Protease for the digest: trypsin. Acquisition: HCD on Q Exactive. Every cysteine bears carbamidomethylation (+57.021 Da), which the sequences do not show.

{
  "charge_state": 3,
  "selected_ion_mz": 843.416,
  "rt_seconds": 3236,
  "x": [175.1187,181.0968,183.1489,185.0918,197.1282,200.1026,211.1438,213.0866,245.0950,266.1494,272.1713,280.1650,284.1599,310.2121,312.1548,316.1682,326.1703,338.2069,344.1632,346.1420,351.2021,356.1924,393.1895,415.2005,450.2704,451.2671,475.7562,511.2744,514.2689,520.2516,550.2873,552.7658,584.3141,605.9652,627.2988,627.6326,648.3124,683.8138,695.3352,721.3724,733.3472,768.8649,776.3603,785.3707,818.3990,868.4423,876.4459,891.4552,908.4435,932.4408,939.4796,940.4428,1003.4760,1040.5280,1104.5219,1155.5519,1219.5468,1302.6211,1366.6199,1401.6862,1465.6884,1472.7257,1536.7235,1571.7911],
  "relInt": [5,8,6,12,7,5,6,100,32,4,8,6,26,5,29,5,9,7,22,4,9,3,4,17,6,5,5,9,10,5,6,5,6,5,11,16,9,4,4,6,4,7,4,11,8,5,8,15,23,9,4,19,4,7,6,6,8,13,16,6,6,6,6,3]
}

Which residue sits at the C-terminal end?
R = arginine.

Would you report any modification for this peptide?
Yes, it bears cyclisation to pyroglutamate on the N-terminus, oxidation on M8 and oxidation on M20.

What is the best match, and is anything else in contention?
[Gln->pyro-Glu]-QILPDVPM[Oxidation]VAVFDTAFHQTM[Oxidation]PR, 99%

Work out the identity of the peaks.
int(PDV) at 312.1548, y16-CH4SO++ at 908.4435, int(VPM[Oxidation]) at 344.1632, y16++ at 940.4428, int(PM[Oxidation]VA) at 415.2005, y11 at 1366.6199, y11-CH4SO at 1302.6211, y6 at 785.3707, int(PM[Oxidation]VAV) at 514.2689, int(LPD) at 326.1703, y7 at 932.4408, y5 at 648.3124, y14++ at 818.3990, y2 at 272.1713, y10 at 1219.5468, b3 at 338.2069, a2 at 197.1282, y13++ at 768.8649, y9-CH4SO at 1040.5280, y10-CH4SO at 1155.5519, y12 at 1465.6884, y6-CH4SO at 721.3724, y9 at 1104.5219, y13 at 1536.7235, y13-CH4SO at 1472.7257, y5-CH4SO at 584.3141, b5 at 550.2873, y12-CH4SO at 1401.6862, y9++ at 552.7658, y4 at 520.2516, y7-CH4SO at 868.4423, a3 at 310.2121, y1 at 175.1187, y8 at 1003.4760, y6++ at 393.1895, y12++ at 733.3472, y11++ at 683.8138, y8-CH4SO at 939.4796, int(TM[Oxidation]P) at 346.1420, y14-CH4SO at 1571.7911

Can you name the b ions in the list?
b3 and b5.